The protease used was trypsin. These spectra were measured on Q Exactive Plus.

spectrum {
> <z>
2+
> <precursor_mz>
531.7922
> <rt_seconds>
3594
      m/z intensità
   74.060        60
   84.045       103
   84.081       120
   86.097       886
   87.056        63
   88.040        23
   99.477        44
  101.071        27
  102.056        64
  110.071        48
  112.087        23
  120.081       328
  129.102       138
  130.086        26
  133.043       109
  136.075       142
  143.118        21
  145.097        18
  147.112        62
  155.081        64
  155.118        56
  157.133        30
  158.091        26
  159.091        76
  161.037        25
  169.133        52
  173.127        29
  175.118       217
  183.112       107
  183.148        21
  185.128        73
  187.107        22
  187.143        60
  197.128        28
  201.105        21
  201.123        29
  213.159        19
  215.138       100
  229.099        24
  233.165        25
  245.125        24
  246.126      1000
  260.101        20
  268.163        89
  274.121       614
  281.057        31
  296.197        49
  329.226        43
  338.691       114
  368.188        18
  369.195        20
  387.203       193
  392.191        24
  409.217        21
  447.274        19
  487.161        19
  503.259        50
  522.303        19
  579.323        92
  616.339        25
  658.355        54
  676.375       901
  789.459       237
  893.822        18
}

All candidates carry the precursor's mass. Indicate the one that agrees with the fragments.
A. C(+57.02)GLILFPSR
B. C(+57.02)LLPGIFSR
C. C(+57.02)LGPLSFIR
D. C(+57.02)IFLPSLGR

B - C(+57.02)LLPGIFSR. Matched b and y ion counts: 1 for A, 9 for B, 4 for C and 3 for D.

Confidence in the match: 0.99
Matched peaks: 175.118 = y1, 409.217 = y3, 522.303 = y4, 579.323 = y5, 676.375 = y6, 338.691 = y6++, 789.459 = y7, 274.121 = b2, 387.203 = b3, 158.091 = y1-NH3, 245.125 = y2-NH3, 392.191 = y3-NH3, 369.195 = b3-H2O, 133.043 = a1, 246.126 = a2, 155.081 = internal-PG, 268.163 = internal-LPG, 86.097 = L/I immonium, 112.087 = R-NH3 immonium, 120.081 = F immonium